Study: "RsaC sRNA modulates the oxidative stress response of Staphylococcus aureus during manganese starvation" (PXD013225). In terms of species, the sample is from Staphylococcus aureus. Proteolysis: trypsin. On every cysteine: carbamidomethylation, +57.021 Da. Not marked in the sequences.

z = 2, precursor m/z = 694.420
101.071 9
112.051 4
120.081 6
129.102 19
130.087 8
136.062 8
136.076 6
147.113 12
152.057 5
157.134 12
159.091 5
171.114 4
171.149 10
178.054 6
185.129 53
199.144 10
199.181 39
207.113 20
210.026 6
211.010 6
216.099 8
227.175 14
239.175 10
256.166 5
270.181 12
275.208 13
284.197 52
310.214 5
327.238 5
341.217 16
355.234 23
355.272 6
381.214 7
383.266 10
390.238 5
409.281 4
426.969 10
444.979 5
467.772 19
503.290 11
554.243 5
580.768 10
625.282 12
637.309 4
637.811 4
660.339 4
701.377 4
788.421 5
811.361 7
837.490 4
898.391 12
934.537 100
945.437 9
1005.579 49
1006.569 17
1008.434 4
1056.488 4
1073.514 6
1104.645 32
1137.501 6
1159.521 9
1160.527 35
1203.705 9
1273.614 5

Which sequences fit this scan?
IAVVAPTYAGGLKK, 0.99

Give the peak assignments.
129.102 -> y1-H2O, 130.087 -> y1-NH3, 136.076 -> immonium Y, 147.113 -> y1, 157.134 -> a2, 171.114 -> int AV, 171.149 -> int VV-CO, 185.129 -> b2, 199.144 -> int VV, 270.181 -> int AVV, 275.208 -> y2, 284.197 -> b3, 341.217 -> int AVVA, 355.272 -> a4, 383.266 -> b4, 467.772 -> y9++, 503.290 -> y10++, 837.490 -> y8, 934.537 -> y9, 1005.579 -> y10, 1104.645 -> y11, 1203.705 -> y12

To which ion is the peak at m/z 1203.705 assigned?
It is y12 at m/z 1203.705: the last 12 residues (VVAPTYAGGLKK), charge 1+.

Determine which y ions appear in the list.
y1, y2, y8, y9, y10, y11 and y12.